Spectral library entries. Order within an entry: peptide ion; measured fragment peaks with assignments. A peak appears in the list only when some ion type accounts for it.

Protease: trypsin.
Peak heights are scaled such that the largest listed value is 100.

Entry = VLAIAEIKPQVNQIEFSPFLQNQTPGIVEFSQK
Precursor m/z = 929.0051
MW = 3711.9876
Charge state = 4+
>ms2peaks
MZ 1004.541 INT 100.0 = y9
MZ 213.158 INT 46.7 = b2
MZ 284.197 INT 42.2 = b3
MZ 1105.587 INT 22.0 = y10
MZ 737.381 INT 18.6 = y6
MZ 120.080 INT 18.3 = imm(F)
MZ 638.312 INT 16.5 = y5
MZ 907.486 INT 14.9 = y8
MZ 509.273 INT 13.6 = y4
MZ 597.359 INT 13.1 = b6
MZ 362.203 INT 9.4 = y3
MZ 101.070 INT 8.4 = imm(Q)
MZ 397.282 INT 8.0 = b4
MZ 496.278 INT 7.9 = internal PGIVE
MZ 567.289 INT 7.7 = internal PQVNQ
MZ 486.271 INT 7.7 = internal PFLQ
MZ 1347.689 INT 7.7 = y12
MZ 702.915 INT 6.9 = b13^2
MZ 268.165 INT 6.7 = internal PGI
MZ 1233.644 INT 6.3 = y11
MZ 728.373 INT 6.3 = internal PFLQNQ
MZ 358.215 INT 6.2 = internal PFL
MZ 680.375 INT 6.2 = internal PQVNQI
MZ 1216.619 INT 6.0 = y11-17
MZ 986.528 INT 5.6 = y9-18
MZ 385.207 INT 5.5 = internal AIAE
MZ 643.345 INT 5.4 = internal PGIVEF
MZ 850.467 INT 5.3 = y7
MZ 1276.752 INT 5.2 = b12
//
Confidence: 99%